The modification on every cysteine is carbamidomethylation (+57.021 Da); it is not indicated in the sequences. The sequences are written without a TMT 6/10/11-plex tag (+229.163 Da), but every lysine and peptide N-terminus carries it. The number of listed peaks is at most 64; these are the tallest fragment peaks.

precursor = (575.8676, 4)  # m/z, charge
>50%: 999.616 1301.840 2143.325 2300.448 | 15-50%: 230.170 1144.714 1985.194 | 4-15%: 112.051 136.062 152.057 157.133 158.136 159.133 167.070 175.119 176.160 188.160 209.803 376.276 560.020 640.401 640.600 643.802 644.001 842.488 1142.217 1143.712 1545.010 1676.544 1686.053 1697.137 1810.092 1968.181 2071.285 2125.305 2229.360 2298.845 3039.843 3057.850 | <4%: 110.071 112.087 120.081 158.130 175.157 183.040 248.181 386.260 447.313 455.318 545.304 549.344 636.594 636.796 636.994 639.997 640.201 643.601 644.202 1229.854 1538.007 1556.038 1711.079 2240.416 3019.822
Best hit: ELKKDPKPSVSR, 90%
Mods: only the fixed ones | Elemental formula: C92[13C]16H186N22[15N]4O27 | Calculated monoisotopic mass: 2299.4399 Da | Precursor mass error: +0.6 ppm | Backbone bonds with an ion: 3 of 11 | Neutral mass: 2299.441 Da | Order not shown by the fragments: E1-D5, P6-K7, P8-S11
Explained peaks: 2300.448 precursor | 999.616 y7 | 1301.840 b5 | 230.170 whole tag | 175.119 y1 | 545.304 y5 | 112.087 immonium R-NH3

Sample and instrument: Material from Homo sapiens was analysed. Sample conditions: strain: SPC2 induced pluripotent stem cell line; material: iPSC-derived alveolar epithelial type 2 cells; time: day 113 of differentiation; medium: CK+DCI medium, 3D Matrigel alveolospheres. The digesting enzyme was trypsin. Mass spectrometer: Q Exactive HF-X. Fragment peaks have been charge-reduced to 1+ wherever their charge could be determined.